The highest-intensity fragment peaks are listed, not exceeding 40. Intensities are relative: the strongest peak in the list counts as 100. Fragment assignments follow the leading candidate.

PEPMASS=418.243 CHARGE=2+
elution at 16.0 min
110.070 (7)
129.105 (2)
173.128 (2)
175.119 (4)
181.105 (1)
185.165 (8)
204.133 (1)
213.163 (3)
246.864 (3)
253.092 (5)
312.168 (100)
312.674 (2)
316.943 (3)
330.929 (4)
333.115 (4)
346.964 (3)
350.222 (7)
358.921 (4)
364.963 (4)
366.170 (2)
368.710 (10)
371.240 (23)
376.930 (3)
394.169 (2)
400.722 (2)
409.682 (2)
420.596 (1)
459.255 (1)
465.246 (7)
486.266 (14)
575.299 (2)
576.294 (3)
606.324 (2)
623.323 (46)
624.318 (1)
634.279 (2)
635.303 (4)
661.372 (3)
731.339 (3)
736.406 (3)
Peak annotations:
- 175.119: y1
- 371.240: y3
- 486.266: y4
- 623.323: y5
- 312.168: y5++
- 736.406: y6
- 368.710: y6++
- 213.163: b2
- 350.222: b3
- 465.246: b4
- 661.372: b6
- 185.165: a2
- 253.092: int(HD)
- 110.070: imm(H)
Sequences that fit: {"VLHDPVR": "99%"}
Mods: none
Theoretical neutral mass: 834.4712 Da
Intensity explained: 79%
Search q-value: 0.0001
Neutral mass: 834.471 Da
Order not shown by the fragments: P5-V6

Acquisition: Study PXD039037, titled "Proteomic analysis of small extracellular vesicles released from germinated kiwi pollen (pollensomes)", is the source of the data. Taxon: Actinidia chinensis. Extracellular vesicles (pollensomes) were isolated from the medium of kiwi pollen germinated in vitro and profiled by proteomics. The aim was to characterise the vesicle proteome and its markers such as ALIX homolog. Sample details: material: extracellular vesicles from pollen; treatment: germinated pollen; medium: germination medium (10% sucrose, boric acid, calcium nitrate). Proteins were digested with trypsin. Acquisition instrument: TripleTOF 6600.